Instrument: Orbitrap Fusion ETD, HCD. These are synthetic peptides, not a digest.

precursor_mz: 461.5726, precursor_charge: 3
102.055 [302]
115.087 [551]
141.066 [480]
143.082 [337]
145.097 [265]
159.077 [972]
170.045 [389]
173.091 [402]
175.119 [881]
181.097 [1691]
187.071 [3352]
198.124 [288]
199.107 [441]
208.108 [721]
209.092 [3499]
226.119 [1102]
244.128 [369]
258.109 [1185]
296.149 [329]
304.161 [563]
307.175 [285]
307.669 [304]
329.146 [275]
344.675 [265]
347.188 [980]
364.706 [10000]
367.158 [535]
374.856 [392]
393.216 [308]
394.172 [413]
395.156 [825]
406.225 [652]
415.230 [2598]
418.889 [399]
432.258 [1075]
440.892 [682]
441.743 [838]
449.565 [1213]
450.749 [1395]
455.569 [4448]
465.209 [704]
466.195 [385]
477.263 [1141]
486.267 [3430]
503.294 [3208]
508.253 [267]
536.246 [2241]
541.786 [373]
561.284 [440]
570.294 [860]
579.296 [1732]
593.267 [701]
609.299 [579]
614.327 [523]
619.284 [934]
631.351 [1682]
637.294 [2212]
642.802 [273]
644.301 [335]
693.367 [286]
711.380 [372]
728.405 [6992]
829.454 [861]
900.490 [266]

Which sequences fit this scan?
1. QPGEAATPQAKER (99%)

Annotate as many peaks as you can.
m/z 102.055: imm. E
m/z 115.087: int. AA-CO
m/z 143.082: int. AA
m/z 145.097: int. AT-CO
m/z 159.077: int. GE-CO
m/z 173.091: int. AT
m/z 175.119: y1
m/z 181.097: int. TP-H2O
m/z 187.071: int. GE
m/z 198.124: a2
m/z 199.107: int. TP
m/z 208.108: b2-H2O
m/z 209.092: b2-NH3
m/z 226.119: b2
m/z 244.128: int. AAT
m/z 258.109: int. GEA
m/z 304.161: y2
m/z 307.175: y5-H2O(2+)
m/z 307.669: y5-NH3(2+)
m/z 329.146: int. GEAA
m/z 364.706: y6(2+)
m/z 394.172: b4-H2O
m/z 395.156: b4-NH3
m/z 406.225: y7-H2O(2+)
m/z 415.230: y7(2+)
m/z 418.889: y12(3+)
m/z 432.258: y3
m/z 441.743: y8-H2O(2+)
m/z 450.749: y8(2+)
m/z 455.569: parent-H2O(3+)
m/z 465.209: b5-H2O
m/z 466.195: b5-NH3
m/z 477.263: y9-H2O(2+)
m/z 486.267: y9(2+)
m/z 503.294: y4
m/z 536.246: b6-H2O
m/z 541.786: y10-H2O(2+)
m/z 570.294: y11-H2O(2+)
m/z 579.296: y11(2+)
m/z 614.327: y5-NH3
m/z 631.351: y5
m/z 637.294: b7-H2O
m/z 711.380: y6-NH3
m/z 728.405: y6
m/z 829.454: y7
m/z 900.490: y8